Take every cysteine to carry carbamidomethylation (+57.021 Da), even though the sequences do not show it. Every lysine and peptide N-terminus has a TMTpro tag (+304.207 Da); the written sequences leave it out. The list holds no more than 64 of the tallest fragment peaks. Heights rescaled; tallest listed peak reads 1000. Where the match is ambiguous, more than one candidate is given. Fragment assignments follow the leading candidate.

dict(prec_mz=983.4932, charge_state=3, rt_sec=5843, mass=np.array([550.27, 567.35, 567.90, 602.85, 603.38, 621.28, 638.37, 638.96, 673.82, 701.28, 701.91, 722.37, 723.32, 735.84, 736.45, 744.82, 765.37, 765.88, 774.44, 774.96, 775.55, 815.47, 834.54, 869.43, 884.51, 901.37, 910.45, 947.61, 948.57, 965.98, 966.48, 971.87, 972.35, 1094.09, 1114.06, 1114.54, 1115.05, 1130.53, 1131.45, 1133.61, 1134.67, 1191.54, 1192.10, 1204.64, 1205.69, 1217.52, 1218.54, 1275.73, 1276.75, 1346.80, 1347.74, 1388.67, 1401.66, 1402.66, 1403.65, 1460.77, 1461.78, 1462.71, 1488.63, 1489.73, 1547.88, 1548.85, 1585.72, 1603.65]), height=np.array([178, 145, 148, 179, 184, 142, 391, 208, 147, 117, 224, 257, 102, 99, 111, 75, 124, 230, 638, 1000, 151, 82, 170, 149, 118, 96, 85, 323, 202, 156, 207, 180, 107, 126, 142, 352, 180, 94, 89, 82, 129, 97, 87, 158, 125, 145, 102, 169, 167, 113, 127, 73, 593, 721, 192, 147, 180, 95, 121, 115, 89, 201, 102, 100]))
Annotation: 550.27: y5+; 621.28: y6+; 722.37: y7+; 869.43: y8+; 1130.53: y10+; 1217.52: y11+; 1401.66: y13+; 701.28: y13++; 1488.63: y14+; 744.82: y14++; 638.37: b3+; 834.54: b5+; 947.61: b6+; 1133.61: b7+; 1204.64: b8+; 1275.73: b9+; 1346.80: b10+; 1460.77: b11+; 1547.88: b12+; 774.44: b12++; 1114.54: b18++; 1585.72: y15-NH3+; 723.32: y7+ M+1; 948.57: b6+ M+1; 1205.69: b8+ M+1; 1218.54: y11+ M+1; 1276.75: b9+ M+1; 1489.73: y14+ M+1
Peptide call: VAYPVLWAAANSPSSFNFTACSGAR (prob. 99%)
Theoretical neutral mass: 2947.4612 Da; Error: -1.1 ppm; Matched intensity: 45%; Source protein: triacylglycerol lipase (KY5_1594c, A0A291Q4U8); Location: 69-93; Species: Streptomyces formicae; Neutral mass: 2947.458 Da; Stretches of unproven order: V1-Y3, P4-V5, P13-S14, F16-N17, C21-R25

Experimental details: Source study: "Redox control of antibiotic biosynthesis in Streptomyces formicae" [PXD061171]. Taxon: Streptomyces formicae. Recorded for this sample: material: whole-cell biomass; medium: SFM agar; time: 5 days growth. Peptides were produced with trypsin as the protease. Acquisition details: instrument Orbitrap Eclipse, fragmentation CID. Low-resolution MS/MS; allow 0.5 m/z on fragment masses.